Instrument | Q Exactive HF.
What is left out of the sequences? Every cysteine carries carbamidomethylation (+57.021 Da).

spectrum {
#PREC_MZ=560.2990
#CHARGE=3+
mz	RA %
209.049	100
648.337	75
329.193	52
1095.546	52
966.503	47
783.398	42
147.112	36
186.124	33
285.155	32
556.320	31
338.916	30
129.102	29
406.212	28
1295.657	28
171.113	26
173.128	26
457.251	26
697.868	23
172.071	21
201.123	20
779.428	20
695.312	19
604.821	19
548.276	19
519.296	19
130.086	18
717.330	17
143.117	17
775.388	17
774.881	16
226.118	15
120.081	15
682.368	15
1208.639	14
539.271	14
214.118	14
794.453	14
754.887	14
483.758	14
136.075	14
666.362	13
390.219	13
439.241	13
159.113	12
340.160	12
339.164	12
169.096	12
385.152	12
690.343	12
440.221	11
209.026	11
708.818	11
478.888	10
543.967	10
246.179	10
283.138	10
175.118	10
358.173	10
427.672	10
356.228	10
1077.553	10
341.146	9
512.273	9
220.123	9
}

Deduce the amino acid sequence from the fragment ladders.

Precursor m/z = 560.2990, charge = 3+, neutral mass = 1677.875 Da.

y series (read from the C-terminus; start 19.018, water plus a proton):
y1 147.112: +128.094 = K
y2 246.179: +99.067 = V
y3 406.212: +160.033 = C(+57.02)
y4 519.296: +113.084 = L/I
y5 666.362: +147.066 = F
y6 794.453: +128.091 = K
y8 966.503: +172.050 = a gap (could be D + G, in either order)
y9 1095.546: +129.043 = E
y10 1208.639: +113.093 = L/I
y11 1295.657: +87.018 = S
Step from the final y ion to the whole peptide (MH+): 383.23 = a gap, not read here

b-ion ladder, read starting at the N-terminus, from a single proton (1.007):
b2 171.113: +170.106 = a gap (could be A + V, or G + L/I, in either order)
b3 285.155: +114.042 = N

Joining the ladders at b 285.155 and y 1295.657: 99.08 = V

These steps get as far as [170.106]NVSLE[172.050]KFLCVK, leaving the gaps open. L stands for leucine or isoleucine, which have the same mass.

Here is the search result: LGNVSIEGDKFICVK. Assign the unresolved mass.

LG accounts for the 170.106 gap (calc. 170.106).
GD accounts for the 172.050 gap (calc. 172.048).
Peptide mass: 1677.876 Da (calculated).

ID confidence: 0.99
Assignments: y(1) (147.112); y(2) (246.179); y(3) (406.212); y(4) (519.296); y(5) (666.362); y(6) (794.453); y(8) (966.503); y(8)^2 (483.758); y(9) (1095.546); y(9)^2 (548.276); y(10) (1208.639); y(10)^2 (604.821); y(11) (1295.657); y(11)^2 (648.337); y(12)^2 (697.868); y(13)^2 (754.887); y(14)^2 (783.398); b(2) (171.113); b(3) (285.155); y(1)-18 (129.102); y(1)-17 (130.086); y(9)-18 (1077.553); y(9)-18^2 (539.271); y(14)-17^2 (774.881); a(2) (143.117); int GN (172.071); int SI-28 (173.128); int NV-28 (186.124); int SI (201.123); int NV (214.118); int GNVS (358.173); immonium F (120.081); y(14)-17^2 M+1 (775.388)